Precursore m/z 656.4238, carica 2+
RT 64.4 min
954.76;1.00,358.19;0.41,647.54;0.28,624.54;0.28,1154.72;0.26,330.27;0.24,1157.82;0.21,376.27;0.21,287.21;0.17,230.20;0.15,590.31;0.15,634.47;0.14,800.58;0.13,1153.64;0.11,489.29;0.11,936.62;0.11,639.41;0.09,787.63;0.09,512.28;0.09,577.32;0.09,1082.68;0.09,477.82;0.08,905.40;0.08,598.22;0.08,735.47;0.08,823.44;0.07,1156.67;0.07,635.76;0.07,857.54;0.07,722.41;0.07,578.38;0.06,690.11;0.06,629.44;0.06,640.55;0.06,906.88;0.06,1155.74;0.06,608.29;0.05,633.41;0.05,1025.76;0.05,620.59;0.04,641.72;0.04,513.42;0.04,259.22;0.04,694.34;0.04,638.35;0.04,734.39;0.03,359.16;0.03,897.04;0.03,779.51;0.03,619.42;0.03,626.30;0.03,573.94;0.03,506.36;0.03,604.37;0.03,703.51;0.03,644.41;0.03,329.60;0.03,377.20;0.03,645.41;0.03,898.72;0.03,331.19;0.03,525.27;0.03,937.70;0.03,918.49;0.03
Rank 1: (tmt)-GAPGPLTLK(tmt)
Assignment confidence: confident, 99%
Modifications: a TMT 6/10/11-plex tag on the N-terminus and a TMT 6/10/11-plex tag on K9; Formula: C55[13C]8H108N12[15N]2O15; Monoisotopic mass: 1310.8328 Da; Intensity explained: 53%; Bond coverage: 8 of 8; Precursor neutral mass: 1310.833 Da
Ions assigned: {"259.22": "a(1)", "287.21": "b(1)", "330.27": "a(2)", "358.19": "b(2)", "376.27": "y(1)", "377.20": "y(1) M+1", "477.82": "y(7)(2+)", "489.29": "y(2)", "512.28": "b(4)", "590.31": "y(3)", "647.54": "parent-H2O(2+)", "703.51": "y(4)", "722.41": "b(6)", "800.58": "y(5)", "823.44": "b(7)", "857.54": "y(6)", "918.49": "b(8)-H2O", "936.62": "b(8)", "937.70": "b(8) M+1", "954.76": "y(7)", "1025.76": "y(8)"}

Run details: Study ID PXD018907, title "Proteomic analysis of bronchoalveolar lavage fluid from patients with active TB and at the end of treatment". Source species: Homo sapiens. Experimental condition: material: bronchoalveolar lavage fluid supernatant; mixed groups: active TB pretreatment and end of treatment in one TMT set; extract: albumin and IgG depleted, C18 StageTip fractionated peptides; fraction: fraction 7. Digested with trypsin. The spectra come from Orbitrap Fusion Lumos, and fragmentation was by CID. The fragment scans are low resolution (about ±0.5 m/z).